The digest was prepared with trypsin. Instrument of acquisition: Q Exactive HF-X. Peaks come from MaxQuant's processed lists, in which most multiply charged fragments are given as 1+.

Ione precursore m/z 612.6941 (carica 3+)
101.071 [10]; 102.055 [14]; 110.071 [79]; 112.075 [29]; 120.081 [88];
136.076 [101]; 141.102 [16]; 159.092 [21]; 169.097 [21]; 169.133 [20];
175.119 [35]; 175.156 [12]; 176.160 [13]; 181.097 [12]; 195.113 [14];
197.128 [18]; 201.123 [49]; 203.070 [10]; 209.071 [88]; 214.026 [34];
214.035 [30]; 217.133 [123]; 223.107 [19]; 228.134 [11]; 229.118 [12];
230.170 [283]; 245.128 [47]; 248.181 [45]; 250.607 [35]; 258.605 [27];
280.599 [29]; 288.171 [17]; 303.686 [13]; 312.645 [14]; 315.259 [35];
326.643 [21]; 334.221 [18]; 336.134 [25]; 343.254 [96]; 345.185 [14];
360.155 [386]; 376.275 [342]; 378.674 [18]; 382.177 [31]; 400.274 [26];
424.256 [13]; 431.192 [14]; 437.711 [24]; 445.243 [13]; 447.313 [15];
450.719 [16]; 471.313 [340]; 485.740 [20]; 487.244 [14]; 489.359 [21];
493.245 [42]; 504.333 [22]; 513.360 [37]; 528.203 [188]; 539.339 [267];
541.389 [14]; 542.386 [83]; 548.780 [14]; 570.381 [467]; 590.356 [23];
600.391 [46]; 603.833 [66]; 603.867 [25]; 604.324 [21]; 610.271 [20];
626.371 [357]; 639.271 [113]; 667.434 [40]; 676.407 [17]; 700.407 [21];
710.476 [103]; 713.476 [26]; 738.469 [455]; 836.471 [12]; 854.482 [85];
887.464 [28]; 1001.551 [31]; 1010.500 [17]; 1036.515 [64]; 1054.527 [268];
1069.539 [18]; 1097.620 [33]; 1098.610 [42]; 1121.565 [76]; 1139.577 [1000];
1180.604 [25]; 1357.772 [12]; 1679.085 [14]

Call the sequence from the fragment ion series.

Precursor record: m/z 612.6941 | charge 3+ | neutral mass 1835.060 Da.

y series, read from the C-terminus, starting from water plus a proton (19.018):
y1 376.275: +357.257 = K(+229.16)
y2 539.339: +163.064 = Y
y3 626.371: +87.032 = S
y5 854.482: +228.111 = maybe D + L/I, or E + V, or M + P; order not shown
y6 1001.551: +147.069 = F
y7 1098.610: +97.059 = P
Between the last y ion and the whole peptide (MH+): 737.46 = a gap, left open

The b series is read from the N-terminus and starts from a proton (1.007):
b1 343.254: +342.247 = L/I with the terminal +229.16
b2 471.313: +128.059 = Q
b3 570.381: +99.068 = V
b4 667.434: +97.053 = P
b5 738.469: +71.035 = A
b 1097.620: +359.151 = a gap, left open

Given the precursor mass, the b ion at 1097.620 and the y ion at 854.482 break bonds that are 115.03 apart: D
Given the precursor mass, the b ion at 1097.620 and the y ion at 626.371 break bonds that are 113.08 apart: L/I

Assigned peptide [+229.1629]-IQVPAPFDLSYK[+229.1629], theoretical mass 1835.060 Da. Caveat: nothing in these steps tells L from I.

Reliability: 0.99
Assigned peaks:
Q immonium	101.071
F immonium	120.081
Y immonium	136.076
internal-PA-CO	141.102
internal-PA	169.097
internal-VP-CO	169.133
internal-VP	197.128
internal-LS	201.123
internal-PF-CO	217.133
internal-QV	228.134
internal-DL	229.118
whole tag	230.170
internal-PF	245.128
a1	315.259
b1	343.254
internal-PFD	360.155
y1	376.275
internal-APFD	431.192
b2	471.313
y2	539.339
a3	542.386
b3	570.381
y3	626.371
b4	667.434
a5	710.476
b5	738.469
y5-H2O	836.471
y5	854.482
y6	1001.551
b8	1097.620
y7	1098.610